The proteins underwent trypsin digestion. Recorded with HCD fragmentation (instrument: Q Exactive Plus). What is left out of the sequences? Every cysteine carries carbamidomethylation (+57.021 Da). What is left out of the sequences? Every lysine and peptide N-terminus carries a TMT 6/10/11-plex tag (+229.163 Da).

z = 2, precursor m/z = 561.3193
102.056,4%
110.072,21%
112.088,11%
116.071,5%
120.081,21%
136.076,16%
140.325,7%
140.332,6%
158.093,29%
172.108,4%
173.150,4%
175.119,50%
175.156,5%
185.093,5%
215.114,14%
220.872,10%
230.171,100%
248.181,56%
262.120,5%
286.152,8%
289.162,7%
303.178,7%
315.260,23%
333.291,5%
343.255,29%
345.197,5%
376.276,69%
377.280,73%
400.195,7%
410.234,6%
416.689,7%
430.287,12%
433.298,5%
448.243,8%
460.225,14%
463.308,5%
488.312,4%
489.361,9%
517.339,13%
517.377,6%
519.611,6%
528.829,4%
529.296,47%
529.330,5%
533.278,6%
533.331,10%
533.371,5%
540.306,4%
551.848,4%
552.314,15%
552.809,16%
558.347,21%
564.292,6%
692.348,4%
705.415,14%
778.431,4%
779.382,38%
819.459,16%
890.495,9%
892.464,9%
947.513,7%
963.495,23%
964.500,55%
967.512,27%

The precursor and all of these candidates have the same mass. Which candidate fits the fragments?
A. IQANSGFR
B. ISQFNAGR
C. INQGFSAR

B (ISQFNAGR). Compare the matched b and y ions: 4 for A, 12 for B and 4 for C.

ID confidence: 99%
Annotated peaks: 175.119 y1; 303.178 y3; 564.292 y5; 692.348 y6; 779.382 y7; 343.255 b1; 430.287 b2; 558.347 b3; 705.415 b4; 819.459 b5; 890.495 b6; 947.513 b7; 158.093 y1-NH3; 215.114 y2-NH3; 286.152 y3-NH3; 400.195 y4-NH3; 315.260 a1; 552.314 prec-H2O++; 552.809 prec-NH3++; 112.088 imm. R-NH3; 120.081 imm. F; 230.171 cleaved tag